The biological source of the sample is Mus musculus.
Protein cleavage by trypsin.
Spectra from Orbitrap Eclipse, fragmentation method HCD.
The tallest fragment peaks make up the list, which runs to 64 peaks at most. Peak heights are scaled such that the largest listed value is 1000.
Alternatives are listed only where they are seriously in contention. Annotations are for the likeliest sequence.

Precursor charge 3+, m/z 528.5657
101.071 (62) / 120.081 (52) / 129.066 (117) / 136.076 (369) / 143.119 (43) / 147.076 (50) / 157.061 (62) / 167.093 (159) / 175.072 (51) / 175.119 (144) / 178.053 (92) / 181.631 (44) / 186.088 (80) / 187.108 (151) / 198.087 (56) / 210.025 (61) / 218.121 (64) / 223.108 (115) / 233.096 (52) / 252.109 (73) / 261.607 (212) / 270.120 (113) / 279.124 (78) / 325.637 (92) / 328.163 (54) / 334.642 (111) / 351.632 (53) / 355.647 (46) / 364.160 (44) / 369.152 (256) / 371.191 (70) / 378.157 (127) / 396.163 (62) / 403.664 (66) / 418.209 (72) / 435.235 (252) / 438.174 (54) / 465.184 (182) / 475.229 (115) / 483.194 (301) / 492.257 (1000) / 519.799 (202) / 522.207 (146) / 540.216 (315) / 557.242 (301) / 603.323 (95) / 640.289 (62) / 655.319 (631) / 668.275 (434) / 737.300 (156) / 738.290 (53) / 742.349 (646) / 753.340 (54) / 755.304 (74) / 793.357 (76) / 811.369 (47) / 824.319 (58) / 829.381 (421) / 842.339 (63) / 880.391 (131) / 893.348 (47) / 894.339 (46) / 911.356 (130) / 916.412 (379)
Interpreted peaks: y1 at 175.119; y3 at 435.235; y3++ at 218.121; y4 at 492.257; y5 at 655.319; y5++ at 328.163; y6 at 742.349; y7 at 829.381; y8 at 916.412; b2 at 252.109; b4 at 396.163; b5 at 483.194; b6 at 540.216; b7 at 668.275; b7++ at 334.642; b8 at 755.304; b8++ at 378.157; b9 at 842.339; b10++ at 465.184; y3-NH3 at 418.209; y4-NH3 at 475.229; y7-H2O at 811.369; b5-H2O++ at 233.096; b6-H2O at 522.207; b6-H2O++ at 261.607; b7-H2O++ at 325.637; b8-H2O at 737.300; b8-H2O++ at 369.152; b10-H2O at 911.356; a1 at 167.093; int. SS-CO at 147.076; int. SS-H2O at 157.061; int. SS at 175.072; int. GQ at 186.088; imm(Q) at 101.071; imm(Y) at 136.076
Interpretation: H[Carbamidomethyl]GSGSGQSSSYGPYR
ID confidence: more likely than not
Competing matches: [Carbamidomethyl]-HGSGSGQSSSYGPYR - less likely
Too few site-determining ions to place the modification firmly.